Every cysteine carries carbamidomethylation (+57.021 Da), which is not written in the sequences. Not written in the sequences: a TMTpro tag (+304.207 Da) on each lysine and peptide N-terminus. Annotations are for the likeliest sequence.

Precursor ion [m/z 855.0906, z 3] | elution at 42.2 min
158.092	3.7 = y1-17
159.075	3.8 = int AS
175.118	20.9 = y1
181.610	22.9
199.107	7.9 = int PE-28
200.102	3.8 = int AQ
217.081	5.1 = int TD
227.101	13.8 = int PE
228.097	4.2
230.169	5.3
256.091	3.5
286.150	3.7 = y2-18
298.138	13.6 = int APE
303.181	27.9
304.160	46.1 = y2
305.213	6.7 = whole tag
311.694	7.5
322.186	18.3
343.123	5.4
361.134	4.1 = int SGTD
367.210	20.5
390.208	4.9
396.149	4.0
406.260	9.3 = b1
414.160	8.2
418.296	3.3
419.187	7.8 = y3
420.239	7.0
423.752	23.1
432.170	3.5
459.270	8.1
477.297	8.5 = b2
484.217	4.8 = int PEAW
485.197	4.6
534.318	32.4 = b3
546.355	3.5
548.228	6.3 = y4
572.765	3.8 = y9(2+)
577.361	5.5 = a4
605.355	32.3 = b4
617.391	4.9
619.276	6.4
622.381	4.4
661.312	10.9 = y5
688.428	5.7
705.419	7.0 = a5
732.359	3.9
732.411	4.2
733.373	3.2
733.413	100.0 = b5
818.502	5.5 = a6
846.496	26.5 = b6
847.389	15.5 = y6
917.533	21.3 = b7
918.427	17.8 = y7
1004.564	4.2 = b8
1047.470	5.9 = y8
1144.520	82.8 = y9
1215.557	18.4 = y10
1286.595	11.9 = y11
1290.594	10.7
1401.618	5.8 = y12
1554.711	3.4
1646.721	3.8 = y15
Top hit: TAGAQLASGTDAAPEAWLEDER
Certainty: 99%
Lower-ranked matches: -
Molecular formula: C103[13C]7H172N28[15N]2O40 | Calculated monoisotopic mass: 2562.2523 Da | Bonds covered: 20 of 21 | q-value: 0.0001 | Protein's organism: Homo sapiens | Precursor neutral mass: 2562.250 Da | Residues the ladder does not order: G9-T10

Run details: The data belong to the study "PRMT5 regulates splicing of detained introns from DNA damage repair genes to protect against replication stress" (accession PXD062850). Species sampled: Homo sapiens. Sample conditions: material: Merkel cell carcinoma cells. Peptides were generated by digestion with trypsin. Instrument = Orbitrap Eclipse; fragmentation = HCD.